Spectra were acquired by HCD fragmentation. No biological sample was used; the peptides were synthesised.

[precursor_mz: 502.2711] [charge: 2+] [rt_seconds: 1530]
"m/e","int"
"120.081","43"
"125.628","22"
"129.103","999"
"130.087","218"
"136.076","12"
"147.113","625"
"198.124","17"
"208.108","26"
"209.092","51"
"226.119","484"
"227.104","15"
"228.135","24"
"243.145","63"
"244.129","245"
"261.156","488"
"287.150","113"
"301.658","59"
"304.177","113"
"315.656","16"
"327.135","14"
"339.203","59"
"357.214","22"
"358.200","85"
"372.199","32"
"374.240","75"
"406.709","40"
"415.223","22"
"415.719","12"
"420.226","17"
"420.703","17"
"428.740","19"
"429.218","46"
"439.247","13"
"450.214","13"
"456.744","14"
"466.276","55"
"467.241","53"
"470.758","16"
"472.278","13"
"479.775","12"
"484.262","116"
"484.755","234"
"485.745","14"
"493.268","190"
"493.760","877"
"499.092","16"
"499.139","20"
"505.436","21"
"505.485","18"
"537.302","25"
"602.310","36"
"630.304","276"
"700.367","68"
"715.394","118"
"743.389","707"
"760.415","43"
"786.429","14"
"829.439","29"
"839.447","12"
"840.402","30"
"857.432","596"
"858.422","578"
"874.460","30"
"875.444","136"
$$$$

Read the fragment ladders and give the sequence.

The precursor ion at m/z 502.2711 carries charge 2+, so its neutral mass is 1002.528 Da.

The y series goes from the C-terminus, and its starting value is water plus a proton (19.018):
y1 147.113: +128.095 = K
y2 261.156: +114.043 = N
y3 374.240: +113.084 = L/I
y4 537.302: +163.062 = Y
y5 700.367: +163.065 = Y
Last y -> MH+ (whole peptide): 303.17 = possibly F + R

b ladder, starting at 1.007 for a proton, read from the N-terminus:
b2 304.177: +303.170 = possibly F + R
b3 467.241: +163.064 = Y
b4 630.304: +163.063 = Y
b5 743.389: +113.085 = L/I
b6 857.432: +114.043 = N
Remainder from the last b ion to MH+ minus water: 128.09 = K

So far the sequence reads <303.170>YYLNK, with masses in place of the unread parts. Read L as L or I.

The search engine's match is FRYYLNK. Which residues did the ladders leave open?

303.170 Da is FR, whose residues add up to 303.170.
Total: 1002.529 Da calculated, 1002.528 Da from the precursor.

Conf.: 99%
What each peak is:
- 147.113: y1
- 261.156: y2
- 374.240: y3
- 537.302: y4
- 700.367: y5
- 428.740: y6++
- 304.177: b2
- 467.241: b3
- 630.304: b4
- 315.656: b4++
- 743.389: b5
- 372.199: b5++
- 857.432: b6
- 429.218: b6++
- 129.103: y1-H2O
- 130.087: y1-NH3
- 243.145: y2-H2O
- 244.129: y2-NH3
- 357.214: y3-NH3
- 839.447: y6-NH3
- 420.226: y6-NH3++
- 287.150: b2-NH3
- 450.214: b3-NH3
- 840.402: b6-NH3
- 420.703: b6-NH3++
- 439.247: a3
- 602.310: a4
- 715.394: a5
- 829.439: a6
- 493.268: p-H2O++
- 493.760: p-NH3++
- 228.135: int LN
- 327.135: int YY
- 120.081: F immonium
- 136.076: Y immonium